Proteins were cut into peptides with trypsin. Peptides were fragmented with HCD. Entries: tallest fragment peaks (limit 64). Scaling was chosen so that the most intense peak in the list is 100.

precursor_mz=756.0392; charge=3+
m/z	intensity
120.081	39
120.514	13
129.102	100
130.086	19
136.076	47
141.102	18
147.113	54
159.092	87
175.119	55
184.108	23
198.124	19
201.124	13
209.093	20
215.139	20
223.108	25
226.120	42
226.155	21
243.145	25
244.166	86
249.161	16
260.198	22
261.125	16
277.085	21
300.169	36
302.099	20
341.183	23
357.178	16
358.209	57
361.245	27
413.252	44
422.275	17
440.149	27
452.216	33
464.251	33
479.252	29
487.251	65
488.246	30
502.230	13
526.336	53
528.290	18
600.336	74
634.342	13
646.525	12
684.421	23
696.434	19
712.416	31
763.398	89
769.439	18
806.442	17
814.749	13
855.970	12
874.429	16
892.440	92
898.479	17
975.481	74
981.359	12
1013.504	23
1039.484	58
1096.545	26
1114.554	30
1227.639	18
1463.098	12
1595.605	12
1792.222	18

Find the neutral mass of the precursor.
2265.096 Da. Working: subtract the proton mass 1.00728 from the m/z, then multiply by 3.

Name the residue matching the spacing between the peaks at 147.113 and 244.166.
Observed 97.053, residue mass 97.053, matched to proline (P).

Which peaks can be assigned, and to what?
129.102  y1-H2O+
130.086  y1-NH3+
136.076  immonium Y
147.113  y1+
159.092  immonium W
198.124  b4-H2O++
215.139  int(TL)
226.120  b2-NH3+
226.155  y2-H2O+
243.145  b2+
244.166  y2+
261.125  int(LM(ox))
277.085  int(M(ox)E)
300.169  b3+
302.099  int(GED)
341.183  y3-NH3+
357.178  int(LEN)
358.209  y3+
413.252  b4+
440.149  int(M(ox)EY)
487.251  y4+
526.336  b5+
600.336  y5+
684.421  a6+
712.416  b6+
763.398  y6+
769.439  b7+
874.429  y7-H2O+
892.440  y7+
898.479  b8+
975.481  y8-CH4SO+
1013.504  b9+
1039.484  y8+
1096.545  b10-H2O+
1114.554  b10+
1227.639  b11+

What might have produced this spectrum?
NKGIIWGEDTLM(ox)EYLENPK, 99%

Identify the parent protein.
Cytochrome c (CYCS, P99999), residues 55 to 73.